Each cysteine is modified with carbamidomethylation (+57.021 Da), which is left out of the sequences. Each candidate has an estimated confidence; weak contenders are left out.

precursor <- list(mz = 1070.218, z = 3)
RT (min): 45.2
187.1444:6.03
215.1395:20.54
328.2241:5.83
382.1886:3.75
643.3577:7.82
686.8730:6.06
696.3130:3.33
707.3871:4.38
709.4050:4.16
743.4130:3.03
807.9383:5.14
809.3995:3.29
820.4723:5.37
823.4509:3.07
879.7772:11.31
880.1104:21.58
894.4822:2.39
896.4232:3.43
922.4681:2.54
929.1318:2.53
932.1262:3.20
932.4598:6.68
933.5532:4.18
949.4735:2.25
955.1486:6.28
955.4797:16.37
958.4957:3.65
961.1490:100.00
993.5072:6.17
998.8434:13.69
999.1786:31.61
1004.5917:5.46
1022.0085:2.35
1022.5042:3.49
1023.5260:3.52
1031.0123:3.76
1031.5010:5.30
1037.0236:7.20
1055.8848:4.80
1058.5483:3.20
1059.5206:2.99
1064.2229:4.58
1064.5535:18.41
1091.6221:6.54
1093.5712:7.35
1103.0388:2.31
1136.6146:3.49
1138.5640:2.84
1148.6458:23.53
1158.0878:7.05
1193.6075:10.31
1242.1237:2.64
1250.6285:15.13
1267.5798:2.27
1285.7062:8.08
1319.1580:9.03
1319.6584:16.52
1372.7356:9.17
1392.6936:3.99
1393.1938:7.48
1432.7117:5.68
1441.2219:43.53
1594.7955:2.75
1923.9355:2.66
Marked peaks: 707.3871 (y6), 820.4723 (y7 +L), 933.5532 (y8 +L), 1004.5917 (y9 +A), 1091.6221 (y10 +S), 1148.6458 (y11 +G), 1285.7062 (y12 +H), 643.3577 (y12(2+)), 1372.7356 (y13 +S), 686.8730 (y13(2+)), 743.4130 (y14(2+) +L), 807.9383 (y15(2+) +E), 922.4681 (y17(2+) +ND), 993.5072 (y19(2+) +AA), 1037.0236 (y20(2+) +S), 1093.5712 (y21(2+) +L), 1158.0878 (y22(2+) +E), 1193.6075 (y23(2+) +A), 1250.6285 (y24(2+) +N), 1319.1580 (y25(2+) +H), 1392.6936 (y26(2+) +F), 1441.2219 (y27(2+) +P), 961.1490 (y27(3+)), 998.8434 (y28(3+) +I), 215.1395 (b2 +TL), 328.2241 (b3 +I), 709.4050 (b6 +PFH), 823.4509 (b7 +N), 894.4822 (b8 +A), 1023.5260 (b9 +E), 1136.6146 (b10 +L), 1594.7955 (b15), 1923.9355 (b18 +ELS), 1031.0123 (b19(2+) +H), 1059.5206 (b20(2+) +G), 1103.0388 (b21(2+) +S), 1138.5640 (b22(2+) +A), 949.4735 (y18-NH3(2+)), 1242.1237 (y24-NH3(2+)), 1432.7117 (y27-NH3(2+)), 1022.0085 (b19-H2O(2+)), 1022.5042 (b19-NH3(2+)), 187.1444 (a2), 1064.2229 (precursor-H2O(3+)), 1064.5535 (precursor-NH3(3+)), 382.1886 (internal PFH), 696.3130 (internal PFHNAE), 999.1786 (y28(3+) isotope), 1319.6584 (y25(2+) isotope), 1393.1938 (y26(2+) isotope)
Suggested sequence: TLIPFHNAELSAANDELSHGSALLNSFLAR [confident, 99%]
Elemental formula: C142H222N40O45; Theoretical neutral mass: 3207.6313 Da; Backbone bonds with an ion: 21 of 29; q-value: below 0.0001; From protein: Foldase protein PrsA (prsA, A0A0D8FUV8); Residues: 264-293; Residues whose order the peaks leave open: T1-L2, N14-D15, N25-R30

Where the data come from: In terms of species, the sample is from Ferrimicrobium acidiphilum DSM 19497. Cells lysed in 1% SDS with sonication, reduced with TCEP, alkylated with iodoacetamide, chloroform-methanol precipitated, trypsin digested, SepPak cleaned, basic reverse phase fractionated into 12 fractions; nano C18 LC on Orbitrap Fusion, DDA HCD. Sample conditions: strain: DSM 19497; material: cells. Cleaved with trypsin. The measurements used Orbitrap Fusion as the mass spectrometer and HCD for fragmentation.